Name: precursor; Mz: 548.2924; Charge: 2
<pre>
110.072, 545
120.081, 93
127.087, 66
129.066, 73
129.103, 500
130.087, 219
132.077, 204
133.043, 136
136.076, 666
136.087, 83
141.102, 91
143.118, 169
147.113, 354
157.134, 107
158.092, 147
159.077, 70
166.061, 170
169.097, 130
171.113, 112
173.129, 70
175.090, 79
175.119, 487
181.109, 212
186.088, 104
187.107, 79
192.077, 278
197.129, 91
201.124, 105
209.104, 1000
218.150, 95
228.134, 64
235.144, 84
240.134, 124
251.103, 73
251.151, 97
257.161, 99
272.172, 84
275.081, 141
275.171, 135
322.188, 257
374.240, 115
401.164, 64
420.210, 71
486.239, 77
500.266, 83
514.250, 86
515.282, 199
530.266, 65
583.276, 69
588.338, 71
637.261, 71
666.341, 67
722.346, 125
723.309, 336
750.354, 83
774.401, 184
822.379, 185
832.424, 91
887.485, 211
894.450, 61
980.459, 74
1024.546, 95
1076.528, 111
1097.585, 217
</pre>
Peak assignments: y1 at 147.113, y2 at 275.171, y3 at 374.240, y5 at 588.338, y7 at 774.401, y8 at 887.485, y9 at 1024.546, b2 at 209.104, b3 at 322.188, b7 at 722.346, y1-H2O at 129.103, y1-NH3 at 130.087, y2-H2O at 257.161, a2 at 181.109, int ADVD at 401.164, Imm-H at 110.072
Top hit: AHLADVDVQK
Match confidence: 99%
PTMs: none
Calculated mass: 1094.5720 Da
Bonds covered: 7 of 9
Order taken from the database: A4-D5, V6-D7

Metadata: The study's record names Spodoptera frugiperda and Trichoplusia ni. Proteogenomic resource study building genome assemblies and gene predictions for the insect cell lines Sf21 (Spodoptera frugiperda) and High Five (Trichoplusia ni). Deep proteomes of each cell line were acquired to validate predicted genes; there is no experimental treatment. Recorded for this sample: strain: Sf21; material: cells; extract: tryptic peptides, high pH reversed-phase prefractionated; method: MaxQuant Andromeda peak list, HCD FTMS. enzyme=trypsin. Peaks come from MaxQuant's processed lists, in which most multiply charged fragments are given as 1+.